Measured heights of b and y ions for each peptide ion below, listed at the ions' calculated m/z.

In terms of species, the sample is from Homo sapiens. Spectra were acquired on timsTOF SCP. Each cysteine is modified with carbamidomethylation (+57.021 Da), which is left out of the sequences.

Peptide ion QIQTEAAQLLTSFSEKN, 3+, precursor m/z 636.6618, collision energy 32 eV
261.156 71 y2
390.198 59 y3
406.693 95 y7++
463.235 83 y8++
477.230 79 y4
600.299 89 b5
624.299 100 y5
671.336 70 b6
711.331 58 y6
719.365 45 y13++
742.373 49 b7
812.378 34 y7
870.432 37 b8
925.463 79 y8
983.516 30 b9
1038.547 28 y9
1166.605 17 y10
1237.642 97 y11

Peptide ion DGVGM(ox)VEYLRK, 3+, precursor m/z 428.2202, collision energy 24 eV
477.758 24 y7++
506.268 70 y8++
579.361 57 y4
584.313 100 y10++
708.404 47 y5
807.472 16 y6

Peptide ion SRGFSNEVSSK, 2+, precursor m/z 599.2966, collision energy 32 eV
234.145 96 y2
321.177 80 y3
420.245 77 y4
535.262 86 b5
649.305 92 b6
750.363 44 y7
778.348 100 b7
877.416 78 b8
964.448 96 b9
1051.480 35 b10

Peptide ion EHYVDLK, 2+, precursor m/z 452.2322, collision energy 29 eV
260.197 69 y2
267.109 100 b2
375.224 75 y3
430.172 39 b3
474.292 79 y4
529.241 24 b4
637.356 68 y5
644.267 84 b5
757.352 30 b6
774.414 27 y6